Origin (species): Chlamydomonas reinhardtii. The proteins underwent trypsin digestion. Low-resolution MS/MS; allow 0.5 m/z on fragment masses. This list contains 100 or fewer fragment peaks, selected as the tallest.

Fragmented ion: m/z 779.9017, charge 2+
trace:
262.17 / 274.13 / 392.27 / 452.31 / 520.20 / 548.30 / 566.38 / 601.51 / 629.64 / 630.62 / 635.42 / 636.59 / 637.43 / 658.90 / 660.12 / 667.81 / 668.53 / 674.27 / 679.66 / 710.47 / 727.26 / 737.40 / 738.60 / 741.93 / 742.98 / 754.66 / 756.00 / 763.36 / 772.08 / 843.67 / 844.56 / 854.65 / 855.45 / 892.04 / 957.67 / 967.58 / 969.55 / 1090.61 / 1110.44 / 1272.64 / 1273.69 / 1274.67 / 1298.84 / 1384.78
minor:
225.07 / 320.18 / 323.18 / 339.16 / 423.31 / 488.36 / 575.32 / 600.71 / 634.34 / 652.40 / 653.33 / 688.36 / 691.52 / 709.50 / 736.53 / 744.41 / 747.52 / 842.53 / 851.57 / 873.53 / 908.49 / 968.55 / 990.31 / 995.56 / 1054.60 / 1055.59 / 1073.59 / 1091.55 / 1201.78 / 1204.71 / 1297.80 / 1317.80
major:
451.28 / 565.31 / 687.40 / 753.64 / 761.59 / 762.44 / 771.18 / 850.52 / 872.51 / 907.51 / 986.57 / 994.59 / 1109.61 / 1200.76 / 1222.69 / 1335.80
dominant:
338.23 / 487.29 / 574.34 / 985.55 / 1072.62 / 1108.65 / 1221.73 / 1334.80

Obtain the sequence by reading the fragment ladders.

The precursor ion (m/z 779.9017, charge 2+) has a neutral mass of 1557.789 Da.

y ladder as read from the C-terminus, with water plus a proton (19.018) as the base:
y2 262.17: +243.15 = possibly D + K/Q, or E + N, or G + W, or R + S (order not shown)
y? 487.29: +225.12 = possibly K/Q + P (order not shown)
y? 574.34: +87.05 = S
y? 687.40: +113.06 = L/I
y? 850.52: +163.12 = Y
y? 907.51: +56.99 = G
y? 994.59: +87.08 = S
y? 1108.65: +114.06 = N
y? 1221.73: +113.08 = L/I
y? 1334.80: +113.07 = L/I
Last y ion to whole peptide (MH+): 224.00 = possibly H + S (order not shown)

b-ion series, N-terminus onward, starting at 1.007 (a proton):
b2 225.07: +224.06 = possibly H + S (order not shown)
b3 338.23: +113.16 = L/I
b4 451.28: +113.05 = L/I
b5 565.31: +114.03 = N
b6 652.40: +87.09 = S
b7 709.50: +57.10 = G
b8 872.51: +163.01 = Y
b9 985.55: +113.04 = L/I
b10 1072.62: +87.07 = S
b? 1297.80: +225.18 = possibly K/Q + P (order not shown)
b? 1384.78: +86.98 = S
From the last b ion to the whole peptide (MH+, less water): 156.01 = R

The steps fix [224.06]LLNSGYLS[225.18]SR, where a mass stands for residues that they leave open. Leu and Ile weigh the same, so both are written L.

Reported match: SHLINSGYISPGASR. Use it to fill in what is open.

224.06: SH, 224.091 by calculation
225.18: PGA, 225.111 by calculation
Total: 1557.790 Da calculated, 1557.789 Da from the precursor.

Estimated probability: 99%
Peak annotations:
| m/z | ion |
|---|---|
| 262.17 | y(2) |
| 487.29 | y(5) |
| 574.34 | y(6) |
| 687.40 | y(7) |
| 850.52 | y(8) |
| 907.51 | y(9) |
| 994.59 | y(10) |
| 1108.65 | y(11) |
| 1221.73 | y(12) |
| 1334.80 | y(13) |
| 736.53 | y(14)^2 |
| 225.07 | b(2) |
| 338.23 | b(3) |
| 451.28 | b(4) |
| 565.31 | b(5) |
| 652.40 | b(6) |
| 709.50 | b(7) |
| 872.51 | b(8) |
| 985.55 | b(9) |
| 1072.62 | b(10) |
| 1297.80 | b(13) |
| 1384.78 | b(14) |
| 1090.61 | y(11)-H2O |
| 1091.55 | y(11)-NH3 |
| 1204.71 | y(12)-NH3 |
| 1317.80 | y(13)-NH3 |
| 320.18 | b(3)-H2O |
| 548.30 | b(5)-NH3 |
| 634.34 | b(6)-H2O |
| 855.45 | b(8)-NH3 |
| 967.58 | b(9)-H2O |
| 968.55 | b(9)-NH3 |
| 1054.60 | b(10)-H2O |
| 423.31 | a(4) |
| 771.18 | precursor-H2O^2 |
| 452.31 | b(4)+i |
| 488.36 | y(5)+i |
| 566.38 | b(5)+i |
| 575.32 | y(6)+i |
| 653.33 | b(6)+i |
| 688.36 | y(7)+i |
| 710.47 | b(7)+i |
| 851.57 | y(8)+i |
| 873.53 | b(8)+i |
| 908.49 | y(9)+i |
| 969.55 | b(9)-NH3+i |
| 986.57 | b(9)+i |
| 995.56 | y(10)+i |
| 1073.59 | b(10)+i |
| 1109.61 | y(11)+i |
| 1222.69 | y(12)+i |
| 1298.84 | b(13)+i |
| 1335.80 | y(13)+i |